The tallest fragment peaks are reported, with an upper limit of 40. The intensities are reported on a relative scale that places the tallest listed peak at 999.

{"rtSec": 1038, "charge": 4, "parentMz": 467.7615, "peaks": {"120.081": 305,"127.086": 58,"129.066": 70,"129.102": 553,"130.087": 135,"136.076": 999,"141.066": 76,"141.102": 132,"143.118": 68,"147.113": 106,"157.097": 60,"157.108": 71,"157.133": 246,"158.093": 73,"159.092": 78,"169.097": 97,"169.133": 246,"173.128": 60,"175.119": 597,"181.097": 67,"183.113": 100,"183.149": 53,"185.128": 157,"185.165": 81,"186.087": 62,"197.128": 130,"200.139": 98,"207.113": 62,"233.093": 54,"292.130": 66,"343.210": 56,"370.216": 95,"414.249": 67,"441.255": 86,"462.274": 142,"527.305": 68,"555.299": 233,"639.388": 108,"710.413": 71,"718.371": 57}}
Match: RVGGANYQVPVEVRPAR 0.90
Chemical formula: C81H134N28O23
Error: -0.4 ppm
Backbone bonds with an ion: 7 of 16
Precursor neutral mass: 1867.017 Da
Order not shown by the fragments: R1-G4, Q8-V9, P10-R14, P15-A16
Assignments:
120.081: b2-NH3^2
129.066: internal GA
129.102: internal VG-CO
136.076: imm. Y
141.102: internal PA-CO
157.097: internal VG
157.108: y1-H2O
158.093: y1-NH3
169.097: internal PA
169.133: internal VP-CO
175.119: y1
186.087: internal AN
197.128: internal VP
292.130: internal YQ
343.210: y3
370.216: b4
441.255: b5
462.274: y8^2
527.305: a6
555.299: b6
718.371: b7

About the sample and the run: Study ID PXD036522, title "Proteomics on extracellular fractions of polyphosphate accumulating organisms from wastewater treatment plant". Sample details: organism: polyphosphate accumulating organism enrichment (Ca. Accumulibacter, Dechloromonas); material: extracellular polymeric substances of enrichment biomass; treatment: 13C-acetate labelling; medium: mineral medium with acetate and yeast extract; setting: anaerobic-aerobic sequencing batch reactor, end of aerobic phase; extract: alkaline EPS extraction (0.1 M NaOH, 80 °C). The digest was prepared with trypsin. Setup: Q Exactive, HCD.